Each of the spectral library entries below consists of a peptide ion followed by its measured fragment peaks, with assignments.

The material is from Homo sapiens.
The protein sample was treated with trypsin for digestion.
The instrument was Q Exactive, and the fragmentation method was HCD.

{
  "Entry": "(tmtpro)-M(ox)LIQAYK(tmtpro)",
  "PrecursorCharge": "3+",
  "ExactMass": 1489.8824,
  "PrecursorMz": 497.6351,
  "mz": [101.071, 104.071, 110.072, 119.049, 120.081, 136.076, 155.082, 158.092, 172.108, 175.119, 178.086, 180.632, 182.093, 199.181, 207.113, 217.134, 223.155, 226.629, 230.170, 233.180, 238.119, 251.151, 305.214, 321.209, 323.225, 325.715, 360.257, 367.186, 388.252, 388.288, 418.298, 440.284, 450.317, 451.251, 451.320, 452.250, 468.279, 473.341, 476.254, 489.336, 490.252, 501.336, 518.294, 525.300, 537.339, 564.331, 565.334, 575.304, 582.321, 586.426, 598.389, 603.816, 614.383, 614.423, 650.423, 678.418, 685.421, 742.479, 796.453, 806.474, 813.486, 814.441, 841.434, 842.437],
  "y": [16, 3, 86, 3, 21, 44, 4, 4, 3, 9, 15, 13, 3, 4, 4, 3, 4, 14, 11, 6, 5, 3, 31, 6, 3, 5, 8, 4, 26, 7, 4, 3, 6, 5, 87, 100, 6, 8, 12, 4, 20, 20, 4, 6, 18, 3, 67, 4, 24, 4, 12, 3, 22, 5, 5, 15, 15, 3, 6, 3, 4, 19, 4, 46],
  "assignment": ["imm(Q)", "", "", "", "", "imm(Y)", "", "", "", "", "", "", "", "", "", "", "", "", "", "", "", "", "intact tag", "", "", "", "", "", "", "", "", "", "", "", "y1", "b1", "", "", "IQAY internal", "", "", "b2-64", "", "", "a2", "", "b2", "", "", "", "", "", "y2", "b3-64", "a3", "b3", "y3", "b4-64", "y4-17", "b4", "y4", "", "", ""]
}
Probability correct: 0.99

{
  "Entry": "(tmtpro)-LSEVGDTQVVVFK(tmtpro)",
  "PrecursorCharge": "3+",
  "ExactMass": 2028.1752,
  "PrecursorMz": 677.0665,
  "mz": [101.071, 102.055, 110.072, 119.082, 120.081, 123.081, 136.076, 171.149, 173.056, 175.119, 183.113, 189.087, 199.071, 199.144, 200.139, 212.103, 217.082, 230.113, 230.170, 233.180, 238.082, 256.093, 272.124, 273.118, 274.104, 305.214, 327.130, 355.161, 367.224, 384.151, 388.288, 390.303, 395.735, 418.298, 419.257, 450.317, 451.320, 487.319, 494.767, 503.279, 503.773, 505.330, 558.797, 597.382, 598.388, 606.380, 616.363, 617.334, 633.370, 634.373, 697.457, 705.448, 715.431, 733.441, 735.415, 790.463, 796.525, 887.477, 895.591, 905.490, 988.528, 1006.538, 1116.588, 1134.596],
  "y": [18, 6, 19, 7, 18, 4, 8, 10, 5, 7, 5, 4, 12, 7, 4, 8, 10, 17, 20, 8, 4, 20, 9, 5, 6, 18, 7, 4, 14, 6, 8, 6, 7, 27, 7, 4, 67, 4, 9, 10, 16, 15, 11, 4, 81, 8, 8, 6, 5, 100, 42, 6, 4, 62, 4, 25, 22, 4, 5, 55, 12, 16, 4, 18],
  "assignment": ["imm(Q)", "imm(E)", "", "", "imm(F)", "", "", "VV-28 internal", "GD internal", "", "", "SE-28 internal", "SE-18 internal", "VV internal", "", "TQ-18 internal", "SE internal", "TQ internal", "", "", "", "GDT-18 internal", "VGD internal", "", "GDT internal", "intact tag", "", "", "", "", "", "a1", "", "b1", "", "", "y1", "b2-18", "", "", "", "b2", "", "", "y2", "a3", "b3-18", "", "", "b3", "y3", "a4", "b4-18", "b4", "", "b5", "y4", "b6-18", "y5", "b6", "b7-18", "b7", "b8-18", "b8"]
}
Probability correct: 0.99

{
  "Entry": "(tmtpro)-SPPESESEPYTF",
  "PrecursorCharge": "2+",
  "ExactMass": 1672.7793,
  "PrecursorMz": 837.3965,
  "mz": [102.055, 120.081, 136.076, 166.086, 195.113, 199.071, 217.082, 221.128, 227.103, 230.170, 233.128, 236.148, 237.123, 245.153, 249.123, 261.123, 265.118, 267.134, 277.118, 286.103, 293.679, 296.124, 305.214, 314.134, 318.144, 324.155, 344.161, 362.171, 364.251, 374.236, 391.243, 392.246, 392.712, 393.176, 401.716, 411.187, 412.187, 427.299, 457.232, 489.300, 491.744, 509.239, 512.235, 522.220, 527.250, 540.230, 599.267, 609.251, 627.261, 687.399, 710.300, 715.394, 728.309, 738.294, 756.304, 784.415, 802.426, 903.472, 931.469, 1000.489, 1018.499, 1119.548, 1129.532, 1147.543],
  "y": [11, 8, 26, 16, 4, 11, 9, 4, 7, 4, 100, 4, 11, 6, 9, 63, 25, 29, 4, 9, 4, 4, 7, 5, 5, 10, 10, 32, 9, 7, 5, 78, 6, 4, 4, 6, 17, 10, 6, 3, 4, 13, 6, 5, 12, 12, 3, 9, 9, 5, 5, 33, 19, 11, 20, 6, 10, 4, 12, 10, 11, 11, 6, 24],
  "assignment": ["imm(E)", "imm(F)", "imm(Y)", "y1", "", "", "", "", "", "", "", "", "", "", "y2-18", "", "", "y2", "", "", "", "PES-18 internal", "intact tag", "PES internal", "", "PPE internal", "PYT-18 internal", "PYT internal", "a1", "", "", "b1", "", "", "", "PPES internal", "y3-18", "", "", "b2", "", "y4-18", "", "", "y4", "PPESE internal", "", "", "PPESES internal", "a4", "", "b4", "", "", "", "b5-18", "b5", "a6", "b6", "b7-18", "b7", "a8", "b8-18", "b8"]
}
Probability correct: 0.99

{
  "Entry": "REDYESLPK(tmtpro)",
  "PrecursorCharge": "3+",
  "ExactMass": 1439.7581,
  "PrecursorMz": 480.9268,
  "mz": [101.071, 102.055, 110.072, 112.087, 116.071, 120.081, 136.076, 141.102, 158.092, 161.755, 162.089, 169.097, 169.106, 175.119, 199.108, 201.123, 207.643, 221.641, 230.171, 233.103, 233.180, 241.130, 251.103, 274.690, 278.125, 279.098, 286.151, 300.119, 305.214, 306.120, 321.209, 323.225, 329.194, 333.209, 339.211, 376.252, 384.151, 388.288, 401.178, 414.278, 442.274, 450.317, 451.320, 522.358, 543.325, 548.373, 562.353, 564.242, 580.361, 628.406, 648.263, 665.289, 676.257, 693.284, 734.308, 735.296, 745.277, 750.305, 752.322, 762.305, 780.315, 848.380, 865.405, 893.404],
  "y": [4, 14, 35, 6, 4, 38, 58, 4, 4, 4, 4, 4, 4, 19, 4, 3, 15, 4, 11, 5, 8, 6, 7, 32, 8, 6, 5, 5, 23, 11, 11, 13, 5, 7, 4, 6, 9, 13, 51, 7, 18, 5, 100, 4, 15, 61, 4, 22, 6, 3, 5, 19, 5, 30, 4, 8, 3, 4, 29, 32, 25, 5, 19, 4],
  "assignment": ["", "imm(E)", "", "imm(R-17)", "", "", "imm(Y)", "", "", "", "", "", "", "", "", "SL internal", "", "", "", "", "", "", "DY-28 internal", "y2(2+)", "", "DY internal", "b2", "", "intact tag", "", "", "", "", "", "", "", "b3-17", "", "b3", "", "", "", "y1", "", "", "y2", "", "b4", "", "", "", "a5", "b5-17", "b5", "", "", "", "", "a6", "b6-18", "b6", "", "a7", "b7"]
}
Probability correct: 0.99